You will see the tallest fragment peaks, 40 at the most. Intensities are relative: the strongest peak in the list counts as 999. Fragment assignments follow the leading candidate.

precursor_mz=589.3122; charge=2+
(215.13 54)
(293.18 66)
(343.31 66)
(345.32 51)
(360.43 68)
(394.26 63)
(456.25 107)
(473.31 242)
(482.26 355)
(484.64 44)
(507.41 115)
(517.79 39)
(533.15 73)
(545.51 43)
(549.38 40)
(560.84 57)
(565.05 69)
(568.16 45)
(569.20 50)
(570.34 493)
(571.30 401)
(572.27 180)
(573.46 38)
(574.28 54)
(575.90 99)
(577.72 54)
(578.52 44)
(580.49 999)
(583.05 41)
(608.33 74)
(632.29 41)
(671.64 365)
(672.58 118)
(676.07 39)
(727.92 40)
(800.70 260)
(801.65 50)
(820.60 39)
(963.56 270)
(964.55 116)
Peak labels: 345.32 is y3+ +GLR | 473.31 is y4+ +Q | 570.34 is y5+ +P | 671.64 is y6+ +T | 800.70 is y7+ +E | 963.56 is y8+ +Y | 482.26 is y8++ | 215.13 is b2+ +LT | 507.41 is b4+ +YE | 608.33 is b5+ +T | 456.25 is y4-NH3+ | 360.43 is b3-H2O+ | 580.49 is precursor-H2O++ | 672.58 is y6+ M+1 | 801.65 is y7+ M+1 | 964.55 is y8+ M+1
Ranking:
1) LTYETPQGLR (99%)
Mods: none
Elemental formula: C52H84N14O17
Error: -3.4 ppm
Bonds covered: 6 of 9
Source protein: Holliday junction recognition protein (HJURP, Q8NCD3)
Protein positions: 55-64
Taxon: Homo sapiens
Peptide ends: one end was not made by the enzyme

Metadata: Source species: Homo sapiens. Cleavage enzyme: trypsin. Mass spectrometer LTQ Orbitrap Velos, fragmentation CID. Fragment masses are of low resolution, good to about 0.5 m/z.